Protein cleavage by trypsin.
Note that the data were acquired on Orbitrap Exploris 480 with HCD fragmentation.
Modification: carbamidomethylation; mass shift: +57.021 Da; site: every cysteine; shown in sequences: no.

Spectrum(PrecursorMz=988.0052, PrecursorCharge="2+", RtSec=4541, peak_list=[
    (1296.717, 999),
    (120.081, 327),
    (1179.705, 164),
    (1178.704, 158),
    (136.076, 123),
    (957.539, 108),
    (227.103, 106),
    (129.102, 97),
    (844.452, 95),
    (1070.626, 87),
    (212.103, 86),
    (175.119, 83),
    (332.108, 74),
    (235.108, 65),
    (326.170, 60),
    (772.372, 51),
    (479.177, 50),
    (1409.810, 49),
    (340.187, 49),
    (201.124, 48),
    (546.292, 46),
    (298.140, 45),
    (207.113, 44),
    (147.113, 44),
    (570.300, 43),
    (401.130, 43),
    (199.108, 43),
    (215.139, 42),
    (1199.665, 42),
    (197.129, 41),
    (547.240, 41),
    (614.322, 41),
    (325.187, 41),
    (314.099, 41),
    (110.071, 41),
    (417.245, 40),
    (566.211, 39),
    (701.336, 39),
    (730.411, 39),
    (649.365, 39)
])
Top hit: FSEDSLPELLNAIEIER (confidence 99%)
Mods: none
Elemental formula: C87H139N21O31
Theoretical neutral mass: 1973.9946 Da
Mass error: +0.6 ppm
Explained intensity: 67%
Cleavages seen: 12 of 16
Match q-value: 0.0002
Peak annotations: 120.081 [imm F]; 175.119 [y1]; 199.108 [PE-CO internal]; 201.124 [SL internal]; 207.113 [a2]; 227.103 [PE internal]; 235.108 [b2]; 314.099 [SED-H2O internal]; 332.108 [SED internal]; 340.187 [LPE internal]; 417.245 [y3]; 479.177 [b4]; 546.292 [y4]; 566.211 [b5]; 730.411 [y6]; 844.452 [y7]; 957.539 [y8]; 1070.626 [y9]; 1199.665 [y10]; 1296.717 [y11]; 1409.810 [y12]